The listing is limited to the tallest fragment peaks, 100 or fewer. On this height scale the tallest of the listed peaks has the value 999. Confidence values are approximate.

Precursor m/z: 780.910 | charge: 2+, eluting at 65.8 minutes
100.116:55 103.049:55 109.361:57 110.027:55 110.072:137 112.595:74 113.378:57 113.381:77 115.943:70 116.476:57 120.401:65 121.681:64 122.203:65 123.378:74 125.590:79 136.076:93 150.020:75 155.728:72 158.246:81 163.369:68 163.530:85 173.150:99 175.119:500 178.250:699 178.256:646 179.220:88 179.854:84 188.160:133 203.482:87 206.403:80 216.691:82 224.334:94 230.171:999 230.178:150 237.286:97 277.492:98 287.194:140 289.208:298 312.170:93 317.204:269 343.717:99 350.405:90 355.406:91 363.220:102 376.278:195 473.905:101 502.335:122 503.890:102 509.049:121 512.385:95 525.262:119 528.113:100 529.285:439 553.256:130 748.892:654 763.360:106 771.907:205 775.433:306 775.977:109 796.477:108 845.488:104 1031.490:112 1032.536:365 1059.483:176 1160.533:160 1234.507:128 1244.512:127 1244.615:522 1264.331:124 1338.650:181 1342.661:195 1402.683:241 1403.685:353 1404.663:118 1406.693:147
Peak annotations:
ion	m/z
y1	175.119
whole tag	230.171
a1	289.208
b1	317.204
y4	502.335
b3	529.285
precursor-18^2+	771.907
y7	775.433
a8	1031.490
y9	1032.536
b8	1059.483
b9	1160.533
y11	1244.615
Ranked matches:
#1 [TMT6plex]-SPDQEGSETLIR (prob. 99%)
Formula: C62[13C]4H110N17[15N]O25 | Monoisotopic mass: 1559.7994 Da | Share of listed intensity explained: 35% | Measured neutral mass: 1559.805 Da | Residues whose order the peaks leave open: P2-D3, Q4-E5, G6-E8

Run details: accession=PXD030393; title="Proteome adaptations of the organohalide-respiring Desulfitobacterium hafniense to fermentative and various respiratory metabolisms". Sample origin: Desulfitobacterium hafniense DCB-2. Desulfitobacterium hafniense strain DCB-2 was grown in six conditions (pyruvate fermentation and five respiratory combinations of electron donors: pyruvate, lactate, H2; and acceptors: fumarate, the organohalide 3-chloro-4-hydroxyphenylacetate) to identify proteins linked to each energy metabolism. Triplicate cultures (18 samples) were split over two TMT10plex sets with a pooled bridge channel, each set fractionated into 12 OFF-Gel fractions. The sample: strain: DCB-2; material: cells; extract: OFF-Gel peptide fraction; fraction: 01. Proteins were digested with trypsin. Note that the data were acquired on Orbitrap Fusion Lumos with HCD fragmentation.